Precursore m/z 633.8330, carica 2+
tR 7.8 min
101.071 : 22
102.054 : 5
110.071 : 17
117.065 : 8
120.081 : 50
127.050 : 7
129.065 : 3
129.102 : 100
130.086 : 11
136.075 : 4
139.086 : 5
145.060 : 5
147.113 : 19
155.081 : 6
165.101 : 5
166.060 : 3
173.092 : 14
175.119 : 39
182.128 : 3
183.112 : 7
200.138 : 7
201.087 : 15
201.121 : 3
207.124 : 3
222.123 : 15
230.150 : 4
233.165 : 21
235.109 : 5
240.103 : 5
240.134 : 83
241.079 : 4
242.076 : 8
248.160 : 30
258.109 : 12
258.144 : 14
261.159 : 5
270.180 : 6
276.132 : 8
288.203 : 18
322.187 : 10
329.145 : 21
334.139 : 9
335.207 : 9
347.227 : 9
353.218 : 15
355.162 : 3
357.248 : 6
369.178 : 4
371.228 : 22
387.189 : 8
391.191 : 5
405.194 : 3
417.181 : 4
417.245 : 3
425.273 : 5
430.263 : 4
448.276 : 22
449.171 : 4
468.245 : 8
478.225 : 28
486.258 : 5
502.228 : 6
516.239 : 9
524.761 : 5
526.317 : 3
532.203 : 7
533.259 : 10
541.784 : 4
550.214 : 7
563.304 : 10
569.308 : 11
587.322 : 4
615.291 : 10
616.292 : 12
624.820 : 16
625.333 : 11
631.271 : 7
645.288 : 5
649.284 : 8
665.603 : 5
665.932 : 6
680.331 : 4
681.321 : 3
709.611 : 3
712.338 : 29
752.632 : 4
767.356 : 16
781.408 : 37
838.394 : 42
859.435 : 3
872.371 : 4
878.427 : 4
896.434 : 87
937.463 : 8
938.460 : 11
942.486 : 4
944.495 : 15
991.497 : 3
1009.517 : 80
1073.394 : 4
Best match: EKIDFADTVTK
Chance of being right: 99%
Mods: none
Formula: C56H91N13O20
Theoretical neutral mass: 1265.6503 Da
Mass error: +0.9 ppm
Explained intensity: 51%
Bond coverage: 9 of 10
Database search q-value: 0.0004
Measured neutral mass: 1265.651 Da
Order taken from the database: F5-A6
Fragment matches:
102.054  a1
120.081  immonium F
129.102  y1-H2O
130.086  y1-NH3
147.113  y1
230.150  a2
240.134  b2-H2O
248.160  y2
258.144  b2
334.139  internal DFA
347.227  y3
353.218  b3-H2O
371.228  b3
387.189  internal ADTV
430.263  y4-H2O
448.276  y4
468.245  b4-H2O
486.258  b4
563.304  y5
569.308  y10(2+)
616.292  b5-NH3
624.820  prec-H2O(2+)
781.408  y7
878.427  y8-H2O
896.434  y8
1009.517  y9

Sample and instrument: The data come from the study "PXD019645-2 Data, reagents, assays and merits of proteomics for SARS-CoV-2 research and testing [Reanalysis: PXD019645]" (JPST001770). Protein cleavage by trypsin. Note that the instrument was Orbitrap Fusion Lumos.